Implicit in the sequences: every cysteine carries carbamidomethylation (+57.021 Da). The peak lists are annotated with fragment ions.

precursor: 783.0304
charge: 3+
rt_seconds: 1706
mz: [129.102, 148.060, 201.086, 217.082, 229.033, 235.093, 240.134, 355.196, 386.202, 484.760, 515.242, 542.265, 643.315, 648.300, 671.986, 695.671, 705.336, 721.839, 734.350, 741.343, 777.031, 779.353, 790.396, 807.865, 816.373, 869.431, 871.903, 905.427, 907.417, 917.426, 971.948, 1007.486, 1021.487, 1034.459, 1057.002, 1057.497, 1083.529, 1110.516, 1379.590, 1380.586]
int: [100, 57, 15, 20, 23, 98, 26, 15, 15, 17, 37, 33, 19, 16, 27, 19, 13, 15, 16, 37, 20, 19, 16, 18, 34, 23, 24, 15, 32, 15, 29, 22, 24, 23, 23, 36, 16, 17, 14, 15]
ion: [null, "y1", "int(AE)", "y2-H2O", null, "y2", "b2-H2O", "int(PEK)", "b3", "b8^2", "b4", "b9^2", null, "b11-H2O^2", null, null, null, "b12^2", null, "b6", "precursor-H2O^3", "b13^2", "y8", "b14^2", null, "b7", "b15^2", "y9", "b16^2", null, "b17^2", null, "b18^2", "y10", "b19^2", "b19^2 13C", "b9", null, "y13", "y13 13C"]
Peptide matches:
1) KEQEPEKVDTEEDGKAEVASE (0.99)
Molecular formula: C96H155N25O43
Precursor mass error: -0.7 ppm
Matched intensity: 71%
Bond coverage: 16 of 20
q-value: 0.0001
Organism: Homo sapiens

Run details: Sampled organism(s): Homo sapiens. Digestion: Lys-N. The instrument was Orbitrap Eclipse, and the fragmentation method was HCD.